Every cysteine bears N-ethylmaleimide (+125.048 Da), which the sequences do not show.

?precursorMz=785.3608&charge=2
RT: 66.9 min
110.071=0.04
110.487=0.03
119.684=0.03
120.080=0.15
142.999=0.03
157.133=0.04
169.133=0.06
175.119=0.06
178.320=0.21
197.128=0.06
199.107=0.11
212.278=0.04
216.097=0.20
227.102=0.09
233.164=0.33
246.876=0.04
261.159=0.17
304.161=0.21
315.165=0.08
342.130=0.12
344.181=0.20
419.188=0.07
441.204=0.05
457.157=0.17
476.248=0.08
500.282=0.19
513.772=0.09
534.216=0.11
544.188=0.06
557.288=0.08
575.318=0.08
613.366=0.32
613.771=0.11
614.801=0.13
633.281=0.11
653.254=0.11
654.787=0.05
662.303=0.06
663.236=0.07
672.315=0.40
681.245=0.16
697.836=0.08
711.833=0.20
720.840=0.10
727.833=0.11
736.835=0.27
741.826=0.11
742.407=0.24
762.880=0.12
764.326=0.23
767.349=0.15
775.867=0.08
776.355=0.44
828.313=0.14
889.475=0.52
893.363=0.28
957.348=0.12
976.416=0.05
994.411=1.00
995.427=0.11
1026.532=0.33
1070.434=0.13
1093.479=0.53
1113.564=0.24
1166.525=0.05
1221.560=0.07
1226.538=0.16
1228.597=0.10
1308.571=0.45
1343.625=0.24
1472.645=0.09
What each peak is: [(344.181, "y_3"), (500.282, "y_4"), (613.366, "y_5"), (742.407, "y_6"), (889.475, "y_7"), (1026.532, "y_8"), (513.772, "y_8²⁺"), (1113.564, "y_9"), (557.288, "y_9²⁺"), (1228.597, "y_10"), (614.801, "y_10²⁺"), (1343.625, "y_11"), (672.315, "y_11²⁺"), (1472.645, "y_12"), (736.835, "y_12²⁺"), (227.102, "b_2"), (342.130, "b_3"), (457.157, "b_4"), (544.188, "b_5"), (681.245, "b_6"), (828.313, "b_7"), (957.348, "b_8"), (1070.434, "b_9"), (1226.538, "b_10"), (613.771, "b_10²⁺"), (662.303, "b_11²⁺"), (711.833, "b_12²⁺"), (727.833, "y_12-H2O²⁺"), (663.236, "b_6-H2O"), (199.107, "a_2"), (653.254, "a_6"), (776.355, "precursor-H2O²⁺"), (169.133, "int(PV-CO)"), (197.128, "int(PV)"), (110.071, "immonium H"), (120.080, "immonium F")]
Leading candidate: PEDDSHFELRPVE [confident, 99%]
Mods: none | Formula: C68H100N18O25 | Monoisotopic mass: 1568.7107 Da | Mass error: -2.3 ppm | Matched intensity: 53% | Bond coverage: 12 of 12 | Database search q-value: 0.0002 | Measured neutral mass: 1568.707 Da | Peptide ends: one end was not made by the enzyme | Order taken from the database: none

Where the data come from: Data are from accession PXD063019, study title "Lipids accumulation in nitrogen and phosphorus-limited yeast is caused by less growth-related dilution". Species in the dataset: Yarrowia lipolytica and Rhodotorula toruloides. Recorded for this sample: strain: IFO0880; material: cells; method: label-free data-dependent acquisition, Orbitrap Fusion Lumos. Peptides were produced with trypsin as the protease. The fragmentation method was HCD.